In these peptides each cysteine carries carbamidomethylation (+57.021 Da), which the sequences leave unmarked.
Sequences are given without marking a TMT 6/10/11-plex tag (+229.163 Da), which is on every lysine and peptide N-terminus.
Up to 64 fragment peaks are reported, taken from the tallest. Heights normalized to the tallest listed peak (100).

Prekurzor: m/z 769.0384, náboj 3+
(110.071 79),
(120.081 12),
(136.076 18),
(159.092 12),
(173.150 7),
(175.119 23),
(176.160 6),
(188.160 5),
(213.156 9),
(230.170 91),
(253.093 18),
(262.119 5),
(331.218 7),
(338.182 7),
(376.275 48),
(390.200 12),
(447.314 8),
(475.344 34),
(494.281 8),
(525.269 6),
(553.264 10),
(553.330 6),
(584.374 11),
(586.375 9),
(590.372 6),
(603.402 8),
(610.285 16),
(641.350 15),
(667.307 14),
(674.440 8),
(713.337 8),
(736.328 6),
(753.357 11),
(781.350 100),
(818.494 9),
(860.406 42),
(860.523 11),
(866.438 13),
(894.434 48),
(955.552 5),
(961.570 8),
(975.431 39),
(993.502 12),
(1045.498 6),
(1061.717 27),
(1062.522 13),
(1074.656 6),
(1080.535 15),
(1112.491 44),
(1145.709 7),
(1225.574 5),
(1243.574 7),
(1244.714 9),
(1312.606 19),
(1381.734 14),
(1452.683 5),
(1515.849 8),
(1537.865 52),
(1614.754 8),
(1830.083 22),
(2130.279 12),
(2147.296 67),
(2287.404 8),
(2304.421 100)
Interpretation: CYGGNLVSIHDFNFNYR
Confidence: high, 99%
Lower-ranked matches: -
Modified residues: only the fixed ones
Chemical formula: C101[13C]4H150N27[15N]O29S
Theoretical neutral mass: 2304.0949 Da
Error: -0.7 ppm
Explained intensity: 53%
Backbone bonds with an ion: 14 of 16
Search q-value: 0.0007
Protein's organism: Homo sapiens
Observed mass: 2304.093 Da
Order not shown by the fragments: N13-N15
Interpreted peaks:
110.07: H immonium
120.08: F immonium
136.08: Y immonium
175.12: y1
230.17: tag ion
253.09: int. HD
262.12: int. FN
338.18: y2
390.20: b1
525.27: a2
553.26: b2
610.29: b3
667.31: b4
713.34: y5
753.36: a5
781.35: b5
860.41: y6
866.44: a6
894.43: b6
975.43: y7
993.50: b7
1062.52: b8-H2O
1080.54: b8
1112.49: y8
1225.57: y9
1312.61: y10

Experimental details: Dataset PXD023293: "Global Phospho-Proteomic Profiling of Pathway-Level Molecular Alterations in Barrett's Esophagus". Organism: Homo sapiens. The sample: material: esophageal biopsy; multiplexed: Barrett's esophagus, paired adjacent normal and non-Barrett's control biopsies. Proteins were subjected to digestion with trypsin. Instrument | Q Exactive HF-X. Fragment peaks have been charge-reduced to 1+ wherever their charge could be determined.